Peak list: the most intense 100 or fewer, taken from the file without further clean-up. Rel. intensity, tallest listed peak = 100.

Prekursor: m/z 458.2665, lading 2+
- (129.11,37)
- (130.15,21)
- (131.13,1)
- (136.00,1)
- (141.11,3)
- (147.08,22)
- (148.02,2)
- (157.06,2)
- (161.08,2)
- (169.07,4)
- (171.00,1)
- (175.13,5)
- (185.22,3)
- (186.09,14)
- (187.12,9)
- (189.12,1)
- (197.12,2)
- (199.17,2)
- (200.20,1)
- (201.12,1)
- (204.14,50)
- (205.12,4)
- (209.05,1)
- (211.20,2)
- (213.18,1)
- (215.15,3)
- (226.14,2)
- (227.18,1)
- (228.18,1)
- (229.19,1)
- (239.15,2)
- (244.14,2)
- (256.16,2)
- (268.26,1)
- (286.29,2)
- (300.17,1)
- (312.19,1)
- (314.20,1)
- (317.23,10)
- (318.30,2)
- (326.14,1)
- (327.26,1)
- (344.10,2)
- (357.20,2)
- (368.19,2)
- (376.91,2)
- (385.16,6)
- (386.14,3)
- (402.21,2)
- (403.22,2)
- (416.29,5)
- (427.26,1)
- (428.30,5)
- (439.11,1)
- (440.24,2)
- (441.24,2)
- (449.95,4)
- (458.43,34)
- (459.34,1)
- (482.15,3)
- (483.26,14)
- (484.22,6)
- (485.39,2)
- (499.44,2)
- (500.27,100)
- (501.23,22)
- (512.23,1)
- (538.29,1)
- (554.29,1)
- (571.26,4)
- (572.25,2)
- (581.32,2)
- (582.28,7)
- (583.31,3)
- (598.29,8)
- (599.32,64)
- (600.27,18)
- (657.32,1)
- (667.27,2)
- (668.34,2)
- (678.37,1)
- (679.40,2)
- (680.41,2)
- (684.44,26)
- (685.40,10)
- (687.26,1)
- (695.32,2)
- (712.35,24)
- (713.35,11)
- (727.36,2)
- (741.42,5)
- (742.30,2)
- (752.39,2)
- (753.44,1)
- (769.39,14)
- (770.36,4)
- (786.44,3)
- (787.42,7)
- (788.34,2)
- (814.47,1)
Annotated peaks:
147.08	y1
204.14	y2
317.23	y3
416.29	y4
256.16	b2
500.27	b4
599.32	b5
712.35	b6
769.39	b7
186.09	y2-H2O
368.19	b3-NH3
482.15	b4-H2O
483.26	b4-NH3
581.32	b5-H2O
582.28	b5-NH3
695.32	b6-NH3
129.11	a1
571.26	a5
684.44	a6
484.22	b4-NH3 isotope
501.23	b4 isotope
583.31	b5-NH3 isotope
600.27	b5 isotope
713.35	b6 isotope
770.36	b7 isotope
Leading candidate: RVEDVLGK
Probability correct: 0.85
Could also be: [+42.0106]-EGLKKNGK, 0.10
Modified residues: none | Precursor mass error: -0.1 ppm | Bond coverage: 5 of 7

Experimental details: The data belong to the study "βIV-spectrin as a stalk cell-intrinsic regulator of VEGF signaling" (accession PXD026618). The sample was taken from Mus musculus. Experimental condition: material: endothelial cells. Mass spectrometer used: Orbitrap Fusion Lumos. Low-resolution MS/MS; allow 0.5 m/z on fragment masses.